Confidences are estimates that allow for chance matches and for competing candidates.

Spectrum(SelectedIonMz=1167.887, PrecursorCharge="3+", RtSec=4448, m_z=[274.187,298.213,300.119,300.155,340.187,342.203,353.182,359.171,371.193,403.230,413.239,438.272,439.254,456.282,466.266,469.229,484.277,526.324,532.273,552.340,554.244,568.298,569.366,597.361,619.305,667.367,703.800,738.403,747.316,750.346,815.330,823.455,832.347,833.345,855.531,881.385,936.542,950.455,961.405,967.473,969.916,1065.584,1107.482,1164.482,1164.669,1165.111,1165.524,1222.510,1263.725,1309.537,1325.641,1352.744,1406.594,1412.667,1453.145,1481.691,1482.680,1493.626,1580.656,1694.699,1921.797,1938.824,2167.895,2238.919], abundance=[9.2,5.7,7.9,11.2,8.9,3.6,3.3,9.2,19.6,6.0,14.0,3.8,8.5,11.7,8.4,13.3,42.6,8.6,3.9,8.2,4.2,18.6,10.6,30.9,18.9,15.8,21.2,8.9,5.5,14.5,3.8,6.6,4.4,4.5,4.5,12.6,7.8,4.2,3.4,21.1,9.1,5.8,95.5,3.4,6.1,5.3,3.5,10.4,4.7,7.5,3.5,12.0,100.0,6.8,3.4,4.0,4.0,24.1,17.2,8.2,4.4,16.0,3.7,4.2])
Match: ALADLLPEIEVVANDPFNSSPSDPEMMSEEVR
Assignment confidence: very strong, 98%
Molecular formula: C150H237N37O55S2
Intensity explained: 84%
Bond coverage: 22 of 31
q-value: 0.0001
From protein: Magnesium-chelatase subunit ChlI (chlI, P51634)
Taxon: Synechocystis sp.
Neutral mass: 3500.639 Da
Order not fixed by the main ion series: A1-D4, P7-E8, N14-D15, P16-F17, P24-E25, V31-R32
Interpreted peaks: 274.187 = y2+ +VR; 403.230 = y3+ +E; 532.273 = y4+ +E; 619.305 = y5+ +S; 750.346 = y6+ +M; 881.385 = y7+ +M; 1107.482 = y9+ +PE; 554.244 = y9++; 1222.510 = y10+ +D; 1309.537 = y11+ +S; 1406.594 = y12+ +P; 703.800 = y12++; 1493.626 = y13+ +S; 747.316 = y13++; 1580.656 = y14+ +S; 1694.699 = y15+ +N; 1938.824 = y17+ +PF; 969.916 = y17++; 2167.895 = y19+ +ND; 2238.919 = y20+ +A; 1453.145 = y26++; 371.193 = b4+; 484.277 = b5+ +L; 597.361 = b6+ +L; 823.455 = b8+ +PE; 936.542 = b9+ +I; 1065.584 = b10+ +E; 1263.725 = b12+ +VV; 1921.797 = y17-NH3+; 961.405 = y17-NH3++; 353.182 = b4-H2O+; 466.266 = b5-H2O+; 456.282 = a5+; 569.366 = a6+; 300.119 = internal PSD; 300.155 = internal LAD; 340.187 = internal LPE; 342.203 = internal DLL; 359.171 = internal PFN; 413.239 = internal LADL; 439.254 = internal DLLP; 469.229 = internal PEIE; 568.298 = internal PEIEV; 667.367 = internal PEIEVV

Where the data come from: Sample organism: Synechocystis sp. PCC 6803 substr. GT-I. The sample: strain: PCC 6803 substrain GT-I; material: cells; medium: BG-11; setting: turbidostat photobioreactor, artificial day-night light regime, 7% CO2. Proteins were cut into peptides with trypsin. Mass spectrometer Q Exactive HF, fragmentation HCD.